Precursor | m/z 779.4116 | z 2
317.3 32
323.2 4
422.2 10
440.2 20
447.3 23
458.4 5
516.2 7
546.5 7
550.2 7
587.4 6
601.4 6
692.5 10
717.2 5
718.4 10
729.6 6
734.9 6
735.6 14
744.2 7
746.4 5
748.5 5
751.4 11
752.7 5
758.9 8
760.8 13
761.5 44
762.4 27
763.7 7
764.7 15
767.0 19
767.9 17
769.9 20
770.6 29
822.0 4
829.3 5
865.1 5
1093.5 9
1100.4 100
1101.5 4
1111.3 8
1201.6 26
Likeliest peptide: VGTVTPDVATAVNN[Deamidated]AK
Conf.: tentative
Close rivals: VGTVTPDVATAVN[Deamidated]NAK [tentative]
Fragment assignments (first sequence): y4 447.3, y5 546.5, y7 718.4, y11 1100.4, y12 1201.6, y12++ 601.4, b5 458.4, y14-H2O++ 692.5, b5-H2O 440.2, b8-H2O 751.4, b12-H2O 1093.5, precursor-H2O++ 770.6, y11 13C 1101.5

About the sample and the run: Species in the dataset: Bathymodiolus thermophilus and Bathymodiolus azoricus. Recorded for this sample: material: gill tissue. The peptides come from proteins digested with trypsin. Expect fragment mass errors of up to 0.5 m/z.